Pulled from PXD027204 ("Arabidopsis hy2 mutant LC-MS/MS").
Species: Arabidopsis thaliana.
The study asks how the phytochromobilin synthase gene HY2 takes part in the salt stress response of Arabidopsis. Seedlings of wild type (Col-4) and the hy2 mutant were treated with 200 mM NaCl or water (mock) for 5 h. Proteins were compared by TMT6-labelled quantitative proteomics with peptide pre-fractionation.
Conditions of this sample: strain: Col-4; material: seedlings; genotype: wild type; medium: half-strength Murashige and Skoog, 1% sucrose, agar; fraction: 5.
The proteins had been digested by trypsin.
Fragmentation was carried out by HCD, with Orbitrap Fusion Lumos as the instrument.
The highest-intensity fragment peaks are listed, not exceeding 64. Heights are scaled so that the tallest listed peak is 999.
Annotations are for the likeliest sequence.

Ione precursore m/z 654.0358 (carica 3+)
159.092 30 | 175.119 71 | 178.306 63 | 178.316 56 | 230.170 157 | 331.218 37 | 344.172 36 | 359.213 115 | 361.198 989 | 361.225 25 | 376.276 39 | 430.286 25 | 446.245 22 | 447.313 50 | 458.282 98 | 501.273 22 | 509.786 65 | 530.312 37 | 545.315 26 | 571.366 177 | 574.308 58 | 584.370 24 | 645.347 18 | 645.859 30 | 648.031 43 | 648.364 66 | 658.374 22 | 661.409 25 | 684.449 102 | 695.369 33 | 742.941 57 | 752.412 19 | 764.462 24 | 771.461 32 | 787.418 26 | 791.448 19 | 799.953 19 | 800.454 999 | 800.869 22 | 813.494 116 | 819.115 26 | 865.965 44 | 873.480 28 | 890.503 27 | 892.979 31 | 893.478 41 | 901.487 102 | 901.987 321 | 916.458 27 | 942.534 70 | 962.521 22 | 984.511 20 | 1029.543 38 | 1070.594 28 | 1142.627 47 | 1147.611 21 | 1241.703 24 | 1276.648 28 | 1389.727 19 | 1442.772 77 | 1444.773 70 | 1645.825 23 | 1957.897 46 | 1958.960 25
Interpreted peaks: 175.12: y1 +R, 361.20: y2 +W, 890.50: y5 +GK(+229.16)D, 509.79: y6++ +Q, 1147.61: y7 +E, 574.31: y7++, 1276.65: y8 +E, 1389.73: y9 +L, 695.37: y9++, 359.21: b1 +(+229.16)-E, 458.28: b2 +V, 571.37: b3 +L, 684.45: b4 +L, 813.49: b5 +E, 942.53: b6 +E, 1070.59: b7 +Q, 742.94: b9++ +GK(+229.16), 800.45: b10++ +D, 344.17: y2-NH3, 873.48: y5-NH3, 501.27: y6-NH3++, 791.45: b10-H2O++, 331.22: a1, 430.29: a2, 648.03: precursor-H2O+++, 648.36: precursor-NH3+++, 530.31: internal GK(+229.16)D, 658.37: internal QGK(+229.16)D, 159.09: imm. W, 230.17: tag ion
Leading candidate: (+229.16)-EVLLEEQGK(+229.16)DWR [99%]
Modified residues: a TMT 6/10/11-plex tag on the N-terminus and a TMT 6/10/11-plex tag on K9 | Chemical formula: C82[13C]8H144N20[15N]2O26 | Theoretical neutral mass: 1959.0831 Da | Mass error: +1.2 ppm | Precursor neutral mass: 1959.086 Da